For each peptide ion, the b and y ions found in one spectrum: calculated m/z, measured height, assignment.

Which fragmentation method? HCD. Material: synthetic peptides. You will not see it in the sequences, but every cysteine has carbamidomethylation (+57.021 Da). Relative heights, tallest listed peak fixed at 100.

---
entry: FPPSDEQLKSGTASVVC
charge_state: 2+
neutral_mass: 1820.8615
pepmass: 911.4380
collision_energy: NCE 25
mz: [1577.748, 1544.759, 1480.695, 1358.659, 1287.622, 1042.520, 914.425, 908.451, 837.904, 822.417, 801.341, 789.377, 772.883, 723.349, 544.240, 464.217, 278.117, 245.128, 179.048]
intensity: [38, 23, 8, 8, 8, 15, 31, 15, 100, 69, 8, 23, 46, 15, 8, 8, 62, 46, 77]
ann: ["y(15)", "b(15)", "y(14)", "b(13)", "b(12)", "b(9)", "b(8)", "y(9)", "y(16)^2", "b(16)^2", "b(7)", "y(15)^2", "b(15)^2", "b(14)^2", "b(5)", "y(4)", "y(2)", "b(2)", "y(1)"]

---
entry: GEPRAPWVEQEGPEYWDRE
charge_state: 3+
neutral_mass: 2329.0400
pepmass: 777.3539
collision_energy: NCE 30
mz: [1437.592, 1336.628, 1308.549, 1279.607, 1180.491, 1150.564, 1051.448, 1022.505, 994.427, 897.374, 893.463, 794.394, 781.865, 768.331, 668.818, 640.307, 608.315, 605.268, 575.786, 526.228, 511.756, 511.262, 497.717, 447.235, 440.225, 419.188, 397.701, 304.661, 304.162, 187.071, 148.060]
intensity: [15, 13, 14, 12, 34, 11, 100, 40, 59, 15, 65, 84, 3, 44, 5, 18, 8, 51, 13, 15, 21, 32, 28, 29, 3, 25, 31, 5, 24, 2, 13]
ann: ["y(11)", "b(12)", "y(10)", "b(11)", "y(9)", "b(10)", "y(8)", "b(9)", "y(7)", "y(6)", "b(8)", "b(7)", "b(14)^2", "y(5)", "b(12)^2", "b(11)^2", "b(6)", "y(4)", "b(10)^2", "y(8)^2", "b(9)^2", "b(5)", "y(7)^2", "b(8)^2", "b(4)", "y(3)", "b(7)^2", "b(6)^2", "y(2)", "b(2)", "y(1)"]

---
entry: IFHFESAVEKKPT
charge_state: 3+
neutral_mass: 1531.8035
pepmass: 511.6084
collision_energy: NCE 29
mz: [1135.599, 988.531, 859.488, 832.399, 761.362, 710.367, 707.380, 701.419, 674.330, 658.854, 636.833, 602.351, 568.303, 545.287, 494.769, 473.308, 430.248, 398.219, 381.184, 351.213, 345.213, 337.668, 261.160, 217.118, 120.066]
intensity: [4, 4, 5, 25, 9, 29, 10, 11, 9, 10, 100, 30, 47, 5, 9, 16, 11, 29, 9, 12, 18, 11, 16, 60, 49]
ann: ["y(10)", "y(9)", "y(8)", "b(7)", "b(6)", "y(12)^2", "b(12)^2", "y(6)", "b(5)", "b(11)^2", "y(11)^2", "y(5)", "y(10)^2", "b(4)", "y(9)^2", "y(4)", "y(8)^2", "b(3)", "b(6)^2", "y(6)^2", "y(3)", "b(5)^2", "b(2)", "y(2)", "y(1)"]

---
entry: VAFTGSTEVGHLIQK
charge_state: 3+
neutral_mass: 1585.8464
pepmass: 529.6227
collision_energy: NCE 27
mz: [1269.680, 1168.632, 1111.611, 1024.579, 923.531, 794.488, 744.396, 708.878, 695.420, 638.398, 635.344, 584.820, 556.309, 512.793, 501.340, 419.229, 397.748, 388.255, 319.703, 318.181, 275.171, 171.113, 147.113]
intensity: [3, 10, 4, 8, 11, 13, 44, 100, 21, 4, 72, 54, 11, 5, 4, 4, 3, 6, 2, 5, 9, 44, 9]
ann: ["y(12)", "y(11)", "y(10)", "y(9)", "y(8)", "y(7)", "y(14)^2", "y(13)^2", "y(6)", "y(5)", "y(12)^2", "y(11)^2", "y(10)^2", "y(9)^2", "y(4)", "b(4)", "y(7)^2", "y(3)", "y(5)^2", "b(3)", "y(2)", "b(2)", "y(1)"]

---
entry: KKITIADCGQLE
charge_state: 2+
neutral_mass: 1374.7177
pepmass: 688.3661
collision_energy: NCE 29
mz: [1247.630, 1228.672, 1119.535, 1115.588, 1006.451, 987.529, 930.508, 905.403, 792.319, 770.477, 721.282, 655.450, 614.840, 606.255, 584.413, 558.298, 494.268, 471.329, 465.758, 446.225, 389.203, 370.281, 328.229, 261.145, 257.197, 148.060]
intensity: [4, 7, 2, 84, 5, 21, 14, 3, 12, 44, 8, 31, 71, 12, 59, 98, 8, 21, 3, 4, 7, 39, 2, 100, 21, 48]
ann: ["y(11)", "b(11)", "y(10)", "b(10)", "y(9)", "b(9)", "b(8)", "y(8)", "y(7)", "b(7)", "y(6)", "b(6)", "b(11)^2", "y(5)", "b(5)", "b(10)^2", "b(9)^2", "b(4)", "b(8)^2", "y(4)", "y(3)", "b(3)", "b(6)^2", "y(2)", "b(2)", "y(1)"]

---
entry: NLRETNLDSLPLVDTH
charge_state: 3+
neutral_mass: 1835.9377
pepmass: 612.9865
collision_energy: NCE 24
mz: [1156.596, 1043.512, 996.500, 956.480, 881.473, 841.453, 805.413, 794.441, 728.369, 681.357, 627.328, 614.326, 584.304, 578.801, 522.259, 478.743, 471.220, 421.230, 397.724, 372.151, 364.688, 341.182, 257.124, 228.134, 156.077]
intensity: [18, 19, 5, 5, 6, 2, 2, 4, 8, 100, 3, 2, 7, 5, 24, 10, 5, 5, 3, 4, 2, 57, 4, 2, 2]
ann: ["b(10)", "b(9)", "y(9)", "b(8)", "y(8)", "b(7)", "y(14)^2", "y(7)", "b(6)", "y(6)", "b(11)^2", "b(5)", "y(5)", "b(10)^2", "b(9)^2", "b(8)^2", "y(4)", "b(7)^2", "y(7)^2", "y(3)", "b(6)^2", "y(6)^2", "y(2)", "b(2)", "y(1)"]

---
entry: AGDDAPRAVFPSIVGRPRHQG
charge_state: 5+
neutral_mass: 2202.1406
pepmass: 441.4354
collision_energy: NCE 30
mz: [1000.485, 853.416, 760.926, 754.348, 692.368, 683.311, 675.873, 654.026, 615.683, 602.339, 594.311, 592.004, 559.653, 553.812, 537.286, 510.297, 500.746, 453.754, 427.212, 404.220, 401.895, 359.120, 342.159, 341.157, 244.093, 204.098, 129.066]
intensity: [5, 12, 2, 7, 2, 5, 11, 36, 26, 100, 15, 33, 1, 63, 2, 40, 2, 52, 5, 11, 21, 4, 3, 4, 4, 2, 11]
ann: ["b(10)", "b(9)", "y(14)^2", "b(8)", "y(19)^3", "b(7)", "y(12)^2", "y(18)^3", "y(17)^3", "y(11)^2", "y(5)", "y(16)^3", "y(15)^3", "y(10)^2", "b(16)^3", "y(9)^2", "b(10)^2", "y(8)^2", "b(9)^2", "y(7)^2", "y(11)^3", "b(4)", "b(7)^2", "y(3)", "b(3)", "y(2)", "b(2)"]

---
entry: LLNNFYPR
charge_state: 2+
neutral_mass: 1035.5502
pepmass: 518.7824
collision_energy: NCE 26
mz: [923.473, 810.389, 765.393, 696.346, 602.330, 582.303, 462.240, 455.261, 435.235, 405.698, 341.218, 272.172, 227.175, 175.119]
intensity: [12, 100, 2, 22, 3, 16, 8, 2, 22, 7, 6, 22, 31, 2]
ann: ["y(7)", "y(6)", "b(6)", "y(5)", "b(5)", "y(4)", "y(7)^2", "b(4)", "y(3)", "y(6)^2", "b(3)", "y(2)", "b(2)", "y(1)"]

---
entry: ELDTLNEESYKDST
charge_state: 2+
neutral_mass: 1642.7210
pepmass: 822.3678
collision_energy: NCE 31
mz: [1401.602, 1286.575, 1185.527, 1072.443, 958.400, 829.357, 815.378, 701.304, 700.315, 686.336, 613.283, 572.293, 459.209, 450.219, 358.161, 322.124, 243.134, 207.098, 120.066]
intensity: [25, 18, 24, 75, 28, 37, 7, 20, 52, 5, 36, 12, 47, 100, 24, 4, 37, 18, 18]
ann: ["y(12)", "y(11)", "y(10)", "y(9)", "y(8)", "y(7)", "b(7)", "y(12)^2", "y(6)", "b(6)", "y(5)", "b(5)", "b(4)", "y(4)", "b(3)", "y(3)", "b(2)", "y(2)", "y(1)"]